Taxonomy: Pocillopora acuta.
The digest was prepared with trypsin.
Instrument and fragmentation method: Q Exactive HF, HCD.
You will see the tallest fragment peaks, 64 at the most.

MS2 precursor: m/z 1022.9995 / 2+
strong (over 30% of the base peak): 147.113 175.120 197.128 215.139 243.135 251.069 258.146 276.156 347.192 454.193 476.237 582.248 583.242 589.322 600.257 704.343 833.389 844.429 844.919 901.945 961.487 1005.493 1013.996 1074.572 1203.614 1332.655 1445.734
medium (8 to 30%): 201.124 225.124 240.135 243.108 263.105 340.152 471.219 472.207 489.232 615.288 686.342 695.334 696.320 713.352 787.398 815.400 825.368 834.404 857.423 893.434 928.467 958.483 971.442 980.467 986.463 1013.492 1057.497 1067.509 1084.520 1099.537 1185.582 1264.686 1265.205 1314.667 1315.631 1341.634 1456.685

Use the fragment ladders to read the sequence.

In neutral form, the 2+ precursor at m/z 1022.9995 has a mass of 2043.984 Da.

y ladder, read from the C-terminal end, beginning with water plus a proton (19.018):
y1 147.113: +128.095 = K
y2 276.156: +129.043 = E
y3 347.192: +71.036 = A
y4 476.237: +129.045 = E
y5 589.322: +113.085 = L/I
y6 704.343: +115.021 = D
y7 833.389: +129.046 = E
y8 961.487: +128.098 = K
y9 1074.572: +113.085 = L/I
y10 1203.614: +129.042 = E
y11 1332.655: +129.041 = E
y12 1445.734: +113.079 = L/I
From: last y ion; to: whole peptide (MH+); difference: 599.26 = a stretch that the mass alone does not identify

The b-ion series, read from the N-terminus, with a start of 1.007 (one proton):
b2 243.135: +242.128 = a gap that could be E + L/I, or K + N
b4 472.207: +229.072 = a gap that could be D + N
b5 600.257: +128.050 = Q
b6 713.352: +113.095 = L/I
b8 971.442: +258.090 = a gap consistent with E + E
b9 1084.520: +113.078 = L/I
b 1456.685: +372.165 = a gap consistent with W + W

That gives {242.128}{229.072}QLEELKEDLEAEK; these steps do not settle the rest. L = Leu or Ile.

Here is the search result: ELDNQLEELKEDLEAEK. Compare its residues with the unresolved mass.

The gap of 242.128 is EL, calculated 242.127.
The gap of 229.072 is DN, calculated 229.070.
Calculated mass 2043.985 Da; observed 2043.984 Da.

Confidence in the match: 99%
Assignments: 147.113: y1; 215.139: a2; 225.124: b2-H2O; 243.108: internal-NQ; 243.135: b2; 258.146: y2-H2O; 276.156: y2; 340.152: b3-H2O; 347.192: y3; 454.193: b4-H2O; 471.219: internal-LDNQ; 472.207: b4; 476.237: y4; 582.248: b5-H2O; 583.242: b5-NH3; 589.322: y5; 600.257: b5; 686.342: y6-H2O; 695.334: b6-H2O; 696.320: b6-NH3; 704.343: y6; 713.352: b6; 787.398: y13(2+); 825.368: b7-NH3; 833.389: y7; 844.429: y14(2+); 893.434: y15-NH3(2+); 901.945: y15(2+); 958.483: y16(2+); 961.487: y8; 971.442: b8; 1013.996: prec-H2O(2+); 1067.509: b9-NH3; 1074.572: y9; 1084.520: b9; 1185.582: y10-H2O; 1203.614: y10; 1314.667: y11-H2O; 1315.631: y11-NH3; 1332.655: y11; 1341.634: b11; 1445.734: y12; 1456.685: b12